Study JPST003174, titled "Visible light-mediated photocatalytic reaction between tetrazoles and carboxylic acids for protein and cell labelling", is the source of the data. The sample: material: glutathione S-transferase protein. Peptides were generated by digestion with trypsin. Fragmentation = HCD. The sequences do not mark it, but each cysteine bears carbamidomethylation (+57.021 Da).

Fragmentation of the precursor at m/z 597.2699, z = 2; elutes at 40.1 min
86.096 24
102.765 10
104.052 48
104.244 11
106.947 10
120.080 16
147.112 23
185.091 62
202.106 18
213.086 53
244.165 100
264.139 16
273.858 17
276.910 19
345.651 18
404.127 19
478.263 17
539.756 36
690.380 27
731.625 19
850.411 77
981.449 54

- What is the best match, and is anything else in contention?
  DPMCLDAFPK
Chance of being right: 0.99

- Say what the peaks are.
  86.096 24 imm L/I
102.765 10 unassigned
104.052 48 imm M
104.244 11 unassigned
106.947 10 unassigned
120.080 16 imm F
147.112 23 y1
185.091 62 a2
202.106 18 unassigned
213.086 53 b2
244.165 100 y2
264.139 16 unassigned
273.858 17 unassigned
276.910 19 unassigned
345.651 18 unassigned
404.127 19 unassigned
478.263 17 unassigned
539.756 36 y9^2
690.380 27 y6
731.625 19 unassigned
850.411 77 y7
981.449 54 y8

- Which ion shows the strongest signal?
  At m/z 244.165: y2, corresponding to the last 2 residues (PK), charge 1+.

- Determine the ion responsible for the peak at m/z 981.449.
  m/z 981.449 is y8: the last 8 residues (MCLDAFPK), charge 1+.

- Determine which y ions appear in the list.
  y1, y2, y6, y7, y8 and y9.